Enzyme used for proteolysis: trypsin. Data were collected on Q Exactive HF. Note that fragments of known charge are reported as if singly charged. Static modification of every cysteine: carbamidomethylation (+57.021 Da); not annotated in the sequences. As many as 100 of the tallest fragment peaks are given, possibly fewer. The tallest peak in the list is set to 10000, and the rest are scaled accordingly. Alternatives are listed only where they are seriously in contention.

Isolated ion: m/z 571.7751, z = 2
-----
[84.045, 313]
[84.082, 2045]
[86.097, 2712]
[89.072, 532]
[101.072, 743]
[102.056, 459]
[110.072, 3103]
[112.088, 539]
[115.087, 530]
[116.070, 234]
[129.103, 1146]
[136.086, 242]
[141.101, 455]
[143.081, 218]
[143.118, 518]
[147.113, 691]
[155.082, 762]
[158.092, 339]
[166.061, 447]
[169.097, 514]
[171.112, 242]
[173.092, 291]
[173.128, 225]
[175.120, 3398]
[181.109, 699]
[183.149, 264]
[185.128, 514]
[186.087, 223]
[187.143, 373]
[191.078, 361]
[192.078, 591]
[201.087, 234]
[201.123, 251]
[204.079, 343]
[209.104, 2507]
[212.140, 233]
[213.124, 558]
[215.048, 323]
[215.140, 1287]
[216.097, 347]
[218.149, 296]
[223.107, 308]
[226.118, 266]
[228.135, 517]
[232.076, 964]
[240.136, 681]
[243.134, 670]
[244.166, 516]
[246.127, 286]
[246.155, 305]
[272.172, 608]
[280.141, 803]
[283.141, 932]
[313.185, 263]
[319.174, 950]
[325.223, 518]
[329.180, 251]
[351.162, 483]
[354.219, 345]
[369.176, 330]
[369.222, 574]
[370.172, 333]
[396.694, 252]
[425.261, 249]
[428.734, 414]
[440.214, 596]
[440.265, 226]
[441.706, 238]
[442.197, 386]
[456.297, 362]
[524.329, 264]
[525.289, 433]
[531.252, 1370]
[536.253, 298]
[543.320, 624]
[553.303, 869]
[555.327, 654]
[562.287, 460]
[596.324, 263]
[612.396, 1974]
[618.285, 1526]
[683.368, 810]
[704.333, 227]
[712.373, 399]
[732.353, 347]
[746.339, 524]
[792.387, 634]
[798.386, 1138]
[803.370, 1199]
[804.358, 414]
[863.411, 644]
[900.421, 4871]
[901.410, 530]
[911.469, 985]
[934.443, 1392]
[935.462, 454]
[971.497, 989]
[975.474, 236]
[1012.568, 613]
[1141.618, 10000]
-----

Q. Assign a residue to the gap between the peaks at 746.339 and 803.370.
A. The difference is 57.031, which corresponds to glycine (G), residue mass 57.021.

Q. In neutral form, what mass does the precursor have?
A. Mass (neutral) 1141.536 Da, computed as (m/z − 1.00728) × 2.

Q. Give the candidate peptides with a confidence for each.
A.
1. LEPGQSPDGSR - 0.99

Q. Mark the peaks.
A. {"175.12": "y1", "319.17": "y3", "531.25": "y5", "618.29": "y6", "746.34": "y7", "803.37": "y8", "900.42": "y9", "243.13": "b2", "158.09": "y1-NH3", "441.71": "y9-H2O^2", "442.20": "y9-NH3^2", "215.14": "a2", "283.14": "int PGQ", "370.17": "int PGQS", "84.05": "Imm-E-H2O", "86.10": "Imm-L/I", "101.07": "Imm-Q", "102.06": "Imm-E", "112.09": "Imm-R-NH3"}

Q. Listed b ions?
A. b2.

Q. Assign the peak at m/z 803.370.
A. m/z 803.370 is labelled y8, which refers to the last 8 residues (GQSPDGSR), charge 1+.

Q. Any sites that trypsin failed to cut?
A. Missed sites: 0.

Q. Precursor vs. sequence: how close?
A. The theoretical value, m/z 571.7755, yields a relative error of -0.6 ppm.